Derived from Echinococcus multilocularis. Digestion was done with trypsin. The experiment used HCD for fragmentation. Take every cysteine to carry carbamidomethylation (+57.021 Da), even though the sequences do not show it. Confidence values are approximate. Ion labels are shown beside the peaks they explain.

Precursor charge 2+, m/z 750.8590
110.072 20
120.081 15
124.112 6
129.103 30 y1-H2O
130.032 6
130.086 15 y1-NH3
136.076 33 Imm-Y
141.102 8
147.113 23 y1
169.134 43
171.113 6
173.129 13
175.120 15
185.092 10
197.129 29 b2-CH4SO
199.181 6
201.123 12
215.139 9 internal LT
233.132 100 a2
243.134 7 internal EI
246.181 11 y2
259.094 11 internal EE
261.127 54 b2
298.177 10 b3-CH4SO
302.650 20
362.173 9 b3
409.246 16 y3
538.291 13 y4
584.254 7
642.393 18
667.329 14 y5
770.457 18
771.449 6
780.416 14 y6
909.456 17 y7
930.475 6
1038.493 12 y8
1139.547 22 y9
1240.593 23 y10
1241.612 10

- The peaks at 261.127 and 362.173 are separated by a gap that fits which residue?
  Gap 101.046: threonine (T), residue mass 101.048.

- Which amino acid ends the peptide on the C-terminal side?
  It is lysine (K).

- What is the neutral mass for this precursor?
  1499.703 Da, found by subtracting 1.00728 from the m/z and multiplying the difference by 2.

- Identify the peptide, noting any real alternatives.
  M(ox)LTTEEIEEYVK
Estimated confidence: 0.99
Could also be: -

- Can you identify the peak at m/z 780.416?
  It is y6 at m/z 780.416: the last 6 residues (IEEYVK), charge 1+.

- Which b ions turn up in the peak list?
  b2 and b3.

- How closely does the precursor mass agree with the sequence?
  Referenced to the computed m/z of 750.8605, the error is -2.1 ppm.